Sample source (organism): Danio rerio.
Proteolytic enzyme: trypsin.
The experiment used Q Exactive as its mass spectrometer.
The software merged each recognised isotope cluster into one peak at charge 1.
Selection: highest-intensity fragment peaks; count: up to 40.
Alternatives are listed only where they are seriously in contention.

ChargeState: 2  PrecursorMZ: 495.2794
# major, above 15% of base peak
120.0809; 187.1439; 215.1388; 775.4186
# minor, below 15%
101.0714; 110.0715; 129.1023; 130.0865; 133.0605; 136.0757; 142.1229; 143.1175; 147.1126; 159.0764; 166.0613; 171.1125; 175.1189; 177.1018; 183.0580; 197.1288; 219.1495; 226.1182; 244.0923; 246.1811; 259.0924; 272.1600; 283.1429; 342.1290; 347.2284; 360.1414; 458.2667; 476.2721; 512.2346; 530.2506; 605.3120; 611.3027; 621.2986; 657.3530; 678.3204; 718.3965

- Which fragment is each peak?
  147.1126 is y1, 246.1811 is y2, 347.2284 is y3, 476.2721 is y4, 605.3120 is y5, 718.3965 is y6, 775.4186 is y7, 215.1388 is b2, 272.1600 is b3, 129.1023 is y1-H2O, 130.0865 is y1-NH3, 197.1288 is b2-H2O, 187.1439 is a2, 143.1175 is internal LG-CO, 171.1125 is internal LG, 259.0924 is internal EE, 342.1290 is internal EET-H2O, 360.1414 is internal EET

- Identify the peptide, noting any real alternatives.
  {"TLGIEETVK": "high"}